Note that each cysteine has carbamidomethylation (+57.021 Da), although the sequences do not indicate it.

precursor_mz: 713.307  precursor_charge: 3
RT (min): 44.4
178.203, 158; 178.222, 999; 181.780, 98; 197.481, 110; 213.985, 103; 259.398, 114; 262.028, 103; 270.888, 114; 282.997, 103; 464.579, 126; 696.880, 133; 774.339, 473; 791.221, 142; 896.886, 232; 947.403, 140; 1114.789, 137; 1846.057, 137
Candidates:
1. (ac)-AMTGSTPCSSMSNHTK(gg)ER (weak)
Neutral mass: 2136.899 Da
Interpreted peaks: 774.339 -> y12++, 896.886 -> y15++, 947.403 -> y16++

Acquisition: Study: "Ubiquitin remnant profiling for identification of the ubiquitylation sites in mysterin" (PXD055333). Sample organism: Homo sapiens. Sample conditions: strain: HEK293T; material: cells; genotype: mysterin RING finger mutant (H4014N) overexpression; extract: K-ε-GG ubiquitin remnant peptide enrichment. Proteins were cut into peptides with trypsin. Mass spectrometer Orbitrap Fusion Lumos, fragmentation HCD.